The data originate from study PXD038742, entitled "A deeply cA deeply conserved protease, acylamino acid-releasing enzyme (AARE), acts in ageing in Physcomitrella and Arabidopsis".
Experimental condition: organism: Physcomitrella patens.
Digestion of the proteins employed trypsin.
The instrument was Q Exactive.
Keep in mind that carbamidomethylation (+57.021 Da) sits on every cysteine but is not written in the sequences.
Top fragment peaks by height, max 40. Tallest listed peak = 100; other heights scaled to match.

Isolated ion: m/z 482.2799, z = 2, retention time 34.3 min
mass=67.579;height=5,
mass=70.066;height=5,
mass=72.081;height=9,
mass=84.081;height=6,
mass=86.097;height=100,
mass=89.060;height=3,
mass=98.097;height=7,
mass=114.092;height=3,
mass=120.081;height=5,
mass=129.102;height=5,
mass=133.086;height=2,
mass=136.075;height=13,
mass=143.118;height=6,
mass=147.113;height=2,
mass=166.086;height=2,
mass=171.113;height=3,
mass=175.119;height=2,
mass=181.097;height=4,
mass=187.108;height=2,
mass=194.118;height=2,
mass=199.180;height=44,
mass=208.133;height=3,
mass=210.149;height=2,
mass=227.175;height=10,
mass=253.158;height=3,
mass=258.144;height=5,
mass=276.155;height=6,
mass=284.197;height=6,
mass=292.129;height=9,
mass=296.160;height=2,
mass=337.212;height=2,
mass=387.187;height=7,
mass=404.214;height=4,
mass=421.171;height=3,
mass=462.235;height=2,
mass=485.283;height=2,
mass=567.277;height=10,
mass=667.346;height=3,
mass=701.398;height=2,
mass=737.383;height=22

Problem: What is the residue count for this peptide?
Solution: Residues: 8.

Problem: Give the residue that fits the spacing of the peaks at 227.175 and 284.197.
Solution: The gap comes to 57.022. The residue that fits is glycine (G), residue mass 57.021.

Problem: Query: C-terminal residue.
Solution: It is lysine (K).

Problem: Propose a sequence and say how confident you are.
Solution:
  LLGIYQEK: 0.99

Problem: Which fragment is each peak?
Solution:
y1: 147.11
y2: 276.16
y3: 404.21
y4: 567.28
y6: 737.38
b2: 227.18
b3: 284.20
y1-H2O: 129.10
y2-H2O: 258.14
y3-NH3: 387.19
a2: 199.18
int(LG-CO): 143.12
int(LG): 171.11
int(YQ): 292.13
int(YQE): 421.17
int(GIYQ): 462.24
imm K-NH3: 84.08
imm L/I: 86.10
imm Y: 136.08

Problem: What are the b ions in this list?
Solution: b2 and b3.

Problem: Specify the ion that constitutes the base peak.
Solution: m/z 86.097 is assigned as imm L/I, that is, the immonium ion of leucine or isoleucine.

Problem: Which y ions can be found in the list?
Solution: y1, y2, y3, y4 and y6.